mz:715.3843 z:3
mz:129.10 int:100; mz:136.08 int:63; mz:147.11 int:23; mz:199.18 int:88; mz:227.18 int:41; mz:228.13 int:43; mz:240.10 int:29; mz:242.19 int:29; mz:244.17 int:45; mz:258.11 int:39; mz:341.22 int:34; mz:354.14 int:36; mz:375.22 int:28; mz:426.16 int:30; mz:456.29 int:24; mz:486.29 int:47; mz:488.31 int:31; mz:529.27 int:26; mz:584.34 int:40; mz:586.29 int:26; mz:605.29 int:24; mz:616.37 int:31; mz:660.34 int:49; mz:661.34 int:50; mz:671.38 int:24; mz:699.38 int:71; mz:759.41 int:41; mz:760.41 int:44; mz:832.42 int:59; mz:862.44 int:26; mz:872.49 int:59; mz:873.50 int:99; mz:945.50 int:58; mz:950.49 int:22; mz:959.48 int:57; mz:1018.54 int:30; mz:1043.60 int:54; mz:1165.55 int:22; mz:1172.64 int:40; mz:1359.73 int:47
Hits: {"LLNDNSKPMLSSEVTSLAPK": "high"}
Elemental formula: C92H158N24O32S; Calculated monoisotopic mass: 2143.1195 Da; Share of listed intensity explained: 30%; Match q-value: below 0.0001; Protein: Na+/H+ antiporter NhaC (Celly_0710, F0RBS8); Neutral mass: 2143.131 Da
Peak assignments:
129.10	y(1)-H2O
199.18	a(2)
959.48	y(18)++
1359.73	y(13)
244.17	y(2)
227.18	b(2)
341.22	b(3)
616.37	y(6)
1018.54	y(10)
147.11	y(1)
950.49	y(18)-H2O++

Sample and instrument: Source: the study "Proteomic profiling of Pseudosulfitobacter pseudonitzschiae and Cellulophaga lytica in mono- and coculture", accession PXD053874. Organisms in this study: Cellulophaga lytica and Pseudosulfitobacter pseudonitzschiae. The sample: material: cells from agar colonies; medium: RMAR agar (1.2% agar). The peptides result from digestion with trypsin. Instrument = Orbitrap Exploris 480; fragmentation = HCD.